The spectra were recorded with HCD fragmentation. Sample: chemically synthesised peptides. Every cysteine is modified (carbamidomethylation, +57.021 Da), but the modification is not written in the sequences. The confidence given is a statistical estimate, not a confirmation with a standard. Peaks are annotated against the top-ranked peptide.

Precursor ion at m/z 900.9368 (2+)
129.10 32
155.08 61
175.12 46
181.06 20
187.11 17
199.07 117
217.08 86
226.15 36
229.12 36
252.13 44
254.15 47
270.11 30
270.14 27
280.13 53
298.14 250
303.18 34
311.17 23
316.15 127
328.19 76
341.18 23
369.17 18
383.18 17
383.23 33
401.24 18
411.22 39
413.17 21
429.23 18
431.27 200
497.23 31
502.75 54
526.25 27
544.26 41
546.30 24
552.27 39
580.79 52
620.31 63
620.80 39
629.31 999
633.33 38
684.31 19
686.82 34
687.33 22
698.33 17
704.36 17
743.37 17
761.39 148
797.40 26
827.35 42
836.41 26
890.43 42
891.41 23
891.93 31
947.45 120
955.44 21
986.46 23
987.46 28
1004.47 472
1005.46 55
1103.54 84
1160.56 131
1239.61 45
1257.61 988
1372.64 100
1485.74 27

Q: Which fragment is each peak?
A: 155.08 -> internal-PG, 175.12 -> y1, 187.11 -> internal-SV, 199.07 -> b2-H2O, 217.08 -> b2, 229.12 -> internal-LD, 254.15 -> internal-PGV, 270.11 -> internal-DPG, 298.14 -> b3-H2O, 303.18 -> y2, 311.17 -> internal-PGVG, 316.15 -> b3, 328.19 -> internal-VLD, 369.17 -> internal-DPGV, 401.24 -> a4, 411.22 -> b4-H2O, 429.23 -> b4, 431.27 -> y3, 497.23 -> internal-PGVGGE, 502.75 -> y10 2+, 526.25 -> b5-H2O, 544.26 -> b5, 546.30 -> y4, 552.27 -> y11 2+, 580.79 -> y12 2+, 620.31 -> y13-H2O 2+, 620.80 -> y13-NH3 2+, 629.31 -> y13 2+, 633.33 -> y5, 686.82 -> y14 2+, 687.33 -> y6-NH3, 698.33 -> b7, 704.36 -> y6, 743.37 -> y15 2+, 761.39 -> y7, 797.40 -> b8, 836.41 -> y17 2+, 890.43 -> y8, 891.93 -> precursor-H2O 2+, 947.45 -> y9, 986.46 -> y10-H2O, 987.46 -> y10-NH3, 1004.47 -> y10, 1103.54 -> y11, 1160.56 -> y12, 1239.61 -> y13-H2O, 1257.61 -> y13, 1372.64 -> y14, 1485.74 -> y15

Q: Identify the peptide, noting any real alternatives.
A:
  ESVLDPGVGGEGASDKQR, 0.99

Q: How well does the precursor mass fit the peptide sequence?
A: Calculated m/z 900.9398 implies an error of -3.3 ppm.